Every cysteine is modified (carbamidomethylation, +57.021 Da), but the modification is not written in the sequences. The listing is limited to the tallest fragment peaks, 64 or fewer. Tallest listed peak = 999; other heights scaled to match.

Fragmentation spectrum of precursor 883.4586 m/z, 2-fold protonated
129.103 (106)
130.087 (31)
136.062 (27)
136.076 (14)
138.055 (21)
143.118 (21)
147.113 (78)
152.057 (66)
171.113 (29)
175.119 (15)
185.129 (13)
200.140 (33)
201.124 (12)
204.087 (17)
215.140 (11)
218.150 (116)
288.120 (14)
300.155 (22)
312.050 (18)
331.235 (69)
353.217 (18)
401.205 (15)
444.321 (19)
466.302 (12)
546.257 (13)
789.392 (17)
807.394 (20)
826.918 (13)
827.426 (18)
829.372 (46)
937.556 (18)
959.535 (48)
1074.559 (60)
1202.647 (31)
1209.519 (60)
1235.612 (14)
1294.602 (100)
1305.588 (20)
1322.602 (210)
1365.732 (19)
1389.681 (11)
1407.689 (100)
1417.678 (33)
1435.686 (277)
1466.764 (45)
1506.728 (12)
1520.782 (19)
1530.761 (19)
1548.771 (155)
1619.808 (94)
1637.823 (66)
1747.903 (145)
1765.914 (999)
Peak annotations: 129.103 = y1-H2O; 130.087 = y1-NH3; 136.076 = imm(Y); 143.118 = a2; 147.113 = y1; 171.113 = b2; 185.129 = internal IA; 200.140 = y2-H2O; 201.124 = y2-NH3; 218.150 = y2; 288.120 = internal GET; 300.155 = b3; 331.235 = y3; 401.205 = b4; 444.321 = y4; 546.257 = b5-H2O; 807.394 = b7; 826.918 = y14 2+; 827.426 = y14 2+ M+1; 959.535 = y8; 1074.559 = y9; 1202.647 = y10; 1209.519 = b10; 1294.602 = a11; 1322.602 = b11; 1407.689 = a12; 1417.678 = b12-H2O; 1435.686 = b12; 1466.764 = y12; 1520.782 = a13; 1530.761 = b13-H2O; 1548.771 = b13; 1619.808 = b14; 1765.914 = p
Hits: {"LGETYKDHENIIIAK + a sodium ion in place of a proton (+21.982 Da) (site open)": "90%"}
From protein: Protein disulfide-isomerase (P4hb, P09103)
Protein positions: 412-426
Organism: Mus musculus
Measured neutral mass: 1764.903 Da

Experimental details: Material from Mus musculus was analysed. Islets (~100 per mouse) lysed in RIPA, ethanol-precipitated, reduced/alkylated (TCEP/CAA), trypsin digested; nanoLC on 50 cm C18 column, 180 min gradient, Q Exactive Plus, top-10 data-dependent HCD, triplicate injections. Recorded for this sample: strain: NOD; material: pancreatic islets. Proteins were cut into peptides with trypsin. Where isotope peaks gave a fragment's charge, it was converted to its singly charged m/z.